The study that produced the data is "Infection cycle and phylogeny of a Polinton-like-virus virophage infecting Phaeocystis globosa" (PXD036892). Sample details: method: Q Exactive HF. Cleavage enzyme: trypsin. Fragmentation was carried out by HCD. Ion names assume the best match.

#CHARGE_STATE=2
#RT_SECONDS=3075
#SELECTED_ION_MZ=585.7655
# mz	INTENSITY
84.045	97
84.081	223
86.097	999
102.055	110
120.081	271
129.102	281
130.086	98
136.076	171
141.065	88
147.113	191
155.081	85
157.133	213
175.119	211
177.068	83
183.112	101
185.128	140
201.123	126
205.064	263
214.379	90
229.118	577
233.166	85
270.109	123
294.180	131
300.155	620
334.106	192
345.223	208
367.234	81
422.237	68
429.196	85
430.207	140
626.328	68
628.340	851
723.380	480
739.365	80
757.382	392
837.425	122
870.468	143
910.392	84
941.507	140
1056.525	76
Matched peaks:
84.05 imm(E-H2O)
84.08 imm(K-NH3)
102.06 imm(E)
120.08 imm(F)
129.10 y1-H2O
130.09 y1-NH3
141.07 b2-CH4SO
147.11 y1
177.07 a2
205.06 b2
270.11 b3-CH4SO
294.18 y2
334.11 b3
422.24 y3
430.21 int PGFQ
626.33 y5
723.38 y6
837.43 y7
What it could be: {"M[Oxidation]GENPGFQFK": "almost certain, 99%"}
Modifications: oxidation on M1 | Chemical formula: C52H75N13O16S | Calculated monoisotopic mass: 1169.5175 Da | Mass error: -0.9 ppm | Share of listed intensity explained: 35% | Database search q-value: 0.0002 | Neutral mass: 1169.516 Da